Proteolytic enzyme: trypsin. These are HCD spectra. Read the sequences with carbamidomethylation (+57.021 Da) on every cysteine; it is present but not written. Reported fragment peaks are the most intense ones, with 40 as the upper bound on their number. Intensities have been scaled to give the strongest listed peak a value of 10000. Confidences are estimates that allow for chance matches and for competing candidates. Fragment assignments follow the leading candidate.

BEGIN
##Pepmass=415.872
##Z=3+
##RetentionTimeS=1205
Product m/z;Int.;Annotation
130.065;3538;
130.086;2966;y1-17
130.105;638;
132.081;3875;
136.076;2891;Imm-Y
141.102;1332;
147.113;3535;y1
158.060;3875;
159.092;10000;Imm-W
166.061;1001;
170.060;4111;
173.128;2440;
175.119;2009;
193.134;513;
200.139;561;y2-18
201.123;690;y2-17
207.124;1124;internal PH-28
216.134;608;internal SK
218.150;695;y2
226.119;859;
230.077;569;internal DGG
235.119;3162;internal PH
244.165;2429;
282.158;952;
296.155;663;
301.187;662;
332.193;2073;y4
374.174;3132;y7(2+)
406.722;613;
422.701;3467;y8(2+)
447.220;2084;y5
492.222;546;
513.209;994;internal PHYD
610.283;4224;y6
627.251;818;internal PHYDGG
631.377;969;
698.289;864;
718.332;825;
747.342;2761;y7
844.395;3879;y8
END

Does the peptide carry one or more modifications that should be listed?
None.

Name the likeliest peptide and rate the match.
WSKPHYDGGAK - 99%

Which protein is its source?
Titin (TTN, Q8WZ42), residues 26632 to 26642.

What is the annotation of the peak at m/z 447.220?
The ion observed at m/z 447.220 is y5. It represents the last 5 residues (DGGAK), charge 1+.

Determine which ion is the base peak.
m/z 159.092 is assigned as Imm-W, that is, the immonium ion of tryptophan.